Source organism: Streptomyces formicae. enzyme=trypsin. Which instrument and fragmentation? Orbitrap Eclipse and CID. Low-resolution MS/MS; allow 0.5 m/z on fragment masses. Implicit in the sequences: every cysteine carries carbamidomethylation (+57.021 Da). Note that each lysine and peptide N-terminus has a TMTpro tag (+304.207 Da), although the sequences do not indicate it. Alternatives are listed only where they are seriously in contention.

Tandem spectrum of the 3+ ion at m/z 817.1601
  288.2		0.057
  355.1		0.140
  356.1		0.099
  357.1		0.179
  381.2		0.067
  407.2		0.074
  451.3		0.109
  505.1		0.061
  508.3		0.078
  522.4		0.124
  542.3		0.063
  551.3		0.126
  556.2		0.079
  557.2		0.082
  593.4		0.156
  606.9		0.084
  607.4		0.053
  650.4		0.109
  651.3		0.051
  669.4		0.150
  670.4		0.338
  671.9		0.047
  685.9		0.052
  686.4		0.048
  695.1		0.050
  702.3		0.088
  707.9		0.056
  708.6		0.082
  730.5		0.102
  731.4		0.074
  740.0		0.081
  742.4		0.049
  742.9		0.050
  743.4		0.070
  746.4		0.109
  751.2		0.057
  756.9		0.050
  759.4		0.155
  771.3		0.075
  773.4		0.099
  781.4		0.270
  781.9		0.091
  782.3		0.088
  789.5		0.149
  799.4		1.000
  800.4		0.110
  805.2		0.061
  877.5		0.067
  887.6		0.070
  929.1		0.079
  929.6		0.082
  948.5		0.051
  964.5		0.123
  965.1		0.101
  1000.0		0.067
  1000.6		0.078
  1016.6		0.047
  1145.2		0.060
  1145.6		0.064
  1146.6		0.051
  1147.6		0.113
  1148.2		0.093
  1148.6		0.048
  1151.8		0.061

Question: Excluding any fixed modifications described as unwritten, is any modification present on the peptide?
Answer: No, nothing to report.

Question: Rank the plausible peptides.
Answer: ILVTGVLTEASIAFHAAK
Match confidence: 99%
Other possibilities: none in contention

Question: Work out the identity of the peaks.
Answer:
451.3: y1
522.4: y2
593.4: y3
695.1: b11++
730.5: y4
781.9: y12++
877.5: y5
887.6: b6
929.1: b15++
948.5: y6
964.5: b16++
1000.6: b7
1016.6: y17++